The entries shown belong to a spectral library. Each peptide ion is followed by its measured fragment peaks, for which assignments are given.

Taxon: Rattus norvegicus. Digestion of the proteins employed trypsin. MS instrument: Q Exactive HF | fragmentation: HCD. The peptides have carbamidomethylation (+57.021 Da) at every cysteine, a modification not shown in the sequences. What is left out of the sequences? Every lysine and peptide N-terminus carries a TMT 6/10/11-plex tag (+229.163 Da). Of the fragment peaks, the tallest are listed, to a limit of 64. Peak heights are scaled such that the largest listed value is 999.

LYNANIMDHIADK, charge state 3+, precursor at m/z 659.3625
101.071 (87)
102.055 (246)
104.053 (89) imm. M
110.072 (999) imm. H
120.081 (360)
133.043 (86)
136.076 (431) imm. Y
159.092 (83)
175.119 (285)
181.096 (80)
230.171 (681) cleaved tag
248.182 (335)
304.305 (149)
313.244 (162)
343.254 (108) b1
363.704 (104)
376.276 (932) y1
433.296 (106)
437.221 (111)
463.311 (86)
473.325 (114)
474.241 (131)
475.341 (90)
489.360 (86)
491.300 (103) y2
497.283 (86)
506.326 (79) b2
529.321 (78)
537.316 (163)
544.351 (80)
562.342 (524) y3
586.409 (108)
588.353 (219)
617.330 (157)
620.354 (113) b3
631.386 (118)
637.328 (118)
641.384 (129)
643.439 (177)
651.331 (146) b9(2+)
653.356 (110) prec-H2O(3+)
662.327 (105)
675.431 (211) y4
725.363 (270)
726.389 (188)
744.408 (155)
775.895 (107)
789.889 (510)
803.457 (78)
804.468 (94)
805.443 (258) b5
821.458 (106)
846.434 (144)
856.498 (117)
896.367 (213)
909.488 (172) y6-H2O
910.488 (192) y6-NH3
918.518 (80) b6
932.458 (566)
971.522 (104)
1008.561 (80)
1016.579 (80)
1123.500 (90)
1164.602 (256) b8
Estimated probability: 99%

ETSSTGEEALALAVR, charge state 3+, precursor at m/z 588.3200
100.112 (90)
102.056 (511) imm. E
110.072 (206)
120.081 (999)
136.075 (118)
175.119 (619) y1
187.072 (190)
216.716 (347)
216.750 (117)
227.103 (184)
230.170 (437) cleaved tag
248.180 (142)
259.094 (88)
288.117 (86) int. TGE
345.227 (229) y3
349.722 (177)
350.179 (98)
356.145 (214)
365.145 (166)
376.276 (903)
383.155 (349)
401.168 (210)
458.311 (294) y4
463.309 (335)
472.794 (84)
482.227 (225)
500.230 (102)
504.331 (94)
505.319 (785)
508.310 (117)
516.314 (228)
525.738 (89)
529.345 (548) y5
547.286 (119) b3
558.836 (84)
564.355 (589)
572.835 (644)
601.385 (85)
604.387 (694)
616.309 (98) b4-H2O
634.321 (105) b4
642.434 (387) y6
643.427 (106)
660.336 (262)
677.443 (515)
685.886 (436)
698.434 (155)
703.448 (117)
713.470 (216) y7
735.368 (179) b5
736.407 (189)
750.403 (826)
773.418 (87)
792.398 (209) b6
804.956 (116)
823.929 (151)
842.501 (146) y8
921.437 (270) b7
1001.513 (146)
1018.517 (124)
1048.679 (95)
1122.529 (97)
1144.659 (195)
1145.640 (128)
Estimated probability: 99%

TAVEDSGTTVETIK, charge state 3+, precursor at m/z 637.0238
110.072 (71)
167.082 (97)
173.128 (98) int. TV-CO
173.150 (52)
185.091 (122)
201.124 (106) int. TV
213.086 (53)
224.103 (86)
228.098 (66)
230.115 (47)
230.171 (523) cleaved tag
301.244 (53)
315.261 (53)
329.240 (130)
343.255 (78)
376.276 (999) y1
402.255 (85) b2
436.222 (102)
442.325 (68)
477.739 (50)
486.747 (72)
489.360 (415) y2
501.323 (244) b3
505.320 (71)
515.255 (58)
528.266 (344)
536.309 (83)
537.269 (240)
542.350 (66)
563.801 (66)
564.309 (70)
573.350 (48)
588.353 (54)
590.408 (578) y3
599.866 (95)
605.362 (214)
630.370 (202) b4
632.370 (54)
701.443 (241) y4-H2O
715.415 (52)
719.452 (704) y4
741.470 (50)
745.396 (275) b5
750.410 (50)
818.526 (185) y5
831.445 (48)
832.425 (171) b6
871.437 (54) b7-H2O
878.003 (69)
878.505 (95)
879.526 (51)
880.014 (110)
889.447 (262) b7
919.560 (47) y6
932.493 (72)
947.490 (79)
948.535 (53)
972.492 (111) b8-H2O
990.496 (117) b8
1045.572 (47)
1073.533 (222) b9-H2O
1091.549 (105) b9
1116.627 (128)
1117.626 (189)
Estimated probability: 99%